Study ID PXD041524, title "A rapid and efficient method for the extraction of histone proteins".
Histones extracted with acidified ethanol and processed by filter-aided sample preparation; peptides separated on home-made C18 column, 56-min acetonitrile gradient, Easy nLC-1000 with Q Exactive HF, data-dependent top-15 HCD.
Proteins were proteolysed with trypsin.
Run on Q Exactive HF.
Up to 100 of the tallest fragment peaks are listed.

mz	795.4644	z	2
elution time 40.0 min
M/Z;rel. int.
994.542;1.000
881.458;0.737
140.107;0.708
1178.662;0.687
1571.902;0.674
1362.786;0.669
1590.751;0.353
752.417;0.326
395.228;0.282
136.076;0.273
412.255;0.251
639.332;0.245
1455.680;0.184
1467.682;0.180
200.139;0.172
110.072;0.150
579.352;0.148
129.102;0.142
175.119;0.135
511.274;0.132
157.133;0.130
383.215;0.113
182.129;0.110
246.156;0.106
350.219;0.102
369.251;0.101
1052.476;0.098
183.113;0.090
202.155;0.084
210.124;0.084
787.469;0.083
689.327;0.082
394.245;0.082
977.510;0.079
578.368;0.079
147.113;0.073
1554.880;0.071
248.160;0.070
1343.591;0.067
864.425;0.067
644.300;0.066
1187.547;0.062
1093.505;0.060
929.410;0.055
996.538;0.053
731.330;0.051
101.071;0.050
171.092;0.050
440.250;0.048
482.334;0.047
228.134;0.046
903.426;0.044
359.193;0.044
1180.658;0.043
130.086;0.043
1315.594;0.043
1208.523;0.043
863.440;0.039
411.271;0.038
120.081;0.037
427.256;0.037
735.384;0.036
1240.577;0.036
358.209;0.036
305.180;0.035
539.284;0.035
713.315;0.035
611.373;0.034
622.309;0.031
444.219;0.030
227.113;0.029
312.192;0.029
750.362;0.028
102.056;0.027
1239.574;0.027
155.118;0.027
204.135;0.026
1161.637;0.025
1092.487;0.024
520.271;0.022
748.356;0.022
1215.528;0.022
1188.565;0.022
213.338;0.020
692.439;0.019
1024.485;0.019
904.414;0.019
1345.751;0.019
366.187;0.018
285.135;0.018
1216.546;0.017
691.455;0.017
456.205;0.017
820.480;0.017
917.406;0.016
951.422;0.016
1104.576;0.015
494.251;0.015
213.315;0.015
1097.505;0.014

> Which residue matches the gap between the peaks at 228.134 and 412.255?
A residue mass of 184.121, that of lysine (K) with propionylation, matches the observed gap of 184.121.

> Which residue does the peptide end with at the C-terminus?
Arginine, R.

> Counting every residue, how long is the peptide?
Peptide length = 12 residues.

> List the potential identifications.
QVK[Propionyl]K[Propionyl]LEIQQHAR
Posterior probability: 90%
Alternative assignments: nothing close

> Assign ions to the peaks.
y1 +R (175.119), y2 +A (246.156), y3 +H (383.215), y4 +Q (511.274), y5 +Q (639.332), y6 +I (752.417), y7 +E (881.458), y8 +L (994.542), y9 +K[Propionyl] (1178.662), y10 +K[Propionyl] (1362.786), b2 +QV (228.134), b3 +K[Propionyl] (412.255), y3-NH3 (366.187), y4-NH3 (494.251), y5-NH3 (622.309), y6-NH3 (735.384), y7-H2O (863.440), y7-NH3 (864.425), y8-NH3 (977.510), y9-NH3 (1161.637), y10-NH3 (1345.751), b2-H2O (210.124), b3-H2O (394.245), b3-NH3 (395.228), b4-H2O (578.368), b4-NH3 (579.352), b5-H2O (691.455), b5-NH3 (692.439), a1 (101.071), a2 (200.139), int(K[Propionyl]K[Propionyl]) (369.251), int(K[Propionyl]LE) (427.256), int(K[Propionyl]K[Propionyl]L) (482.334), int(K[Propionyl]K[Propionyl]LE) (611.373), immonium E (102.056), immonium H (110.072)

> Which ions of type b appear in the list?
b2 and b3.

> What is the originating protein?
Large ribosomal subunit protein eL43A (RPL43A, P0CX25), residues 25 to 36.